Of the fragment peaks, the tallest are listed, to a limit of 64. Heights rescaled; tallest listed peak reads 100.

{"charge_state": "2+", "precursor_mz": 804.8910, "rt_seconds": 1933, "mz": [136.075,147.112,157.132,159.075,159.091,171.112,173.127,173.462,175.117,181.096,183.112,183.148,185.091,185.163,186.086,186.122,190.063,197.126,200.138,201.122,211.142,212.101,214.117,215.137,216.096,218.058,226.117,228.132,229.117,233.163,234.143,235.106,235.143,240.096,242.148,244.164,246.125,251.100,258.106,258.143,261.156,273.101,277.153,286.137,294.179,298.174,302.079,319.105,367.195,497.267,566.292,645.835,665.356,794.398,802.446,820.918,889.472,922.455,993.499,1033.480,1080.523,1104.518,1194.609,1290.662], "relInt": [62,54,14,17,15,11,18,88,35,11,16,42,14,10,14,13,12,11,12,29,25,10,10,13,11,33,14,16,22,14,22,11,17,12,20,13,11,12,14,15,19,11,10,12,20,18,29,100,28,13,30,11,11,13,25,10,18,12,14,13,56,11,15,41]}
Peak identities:
- y1 +K, 147.11
- y3 +GY, 367.20
- y5 +AQ, 566.29
- y6 +V, 665.36
- y7 +E, 794.40
- y8 +Q, 922.46
- y9 +A, 993.50
- y10 +S, 1080.52
- y12 +PL, 1290.66
- y12++, 645.84
- b2 +C[+57.0215]G, 218.06
- b3 +T, 319.11
- a2, 190.06
- PLS internal, 298.17
- PLSAQ internal, 497.27
- Imm-Y, 136.08
Match: C[+57.0215]GTPLSAQEVAQGYK, high
PTMs: carbamidomethylation on C1 | Elemental formula: C68H109N19O24S | Monoisotopic mass: 1607.7614 Da | Neutral mass: 1607.767 Da | Residues the ladder does not order: C1-G2, P4-L5, A11-Q12, G13-Y14

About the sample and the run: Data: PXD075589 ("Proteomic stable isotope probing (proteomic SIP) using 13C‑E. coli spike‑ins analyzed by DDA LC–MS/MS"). Fecal and culture pellets lysed in SDS/DTT with sonication, TCA/acetone precipitation, urea resolubilisation, iodoacetamide alkylation, FASP trypsin digestion, desalting; spike-in mixes analysed by nanoLC-MS/MS (XSelect CSH C18) on Orbitrap Fusion in DDA mode. Experimental condition: organism: mouse gut microbiome with Escherichia coli spike-in; material: feces peptides spiked with E. coli peptides; treatment: 13C-labeled E. coli peptide spike-in; dose: 50 atom% 13C. Peptides were produced with trypsin as the protease. Instrument and fragmentation method: Orbitrap Fusion, HCD.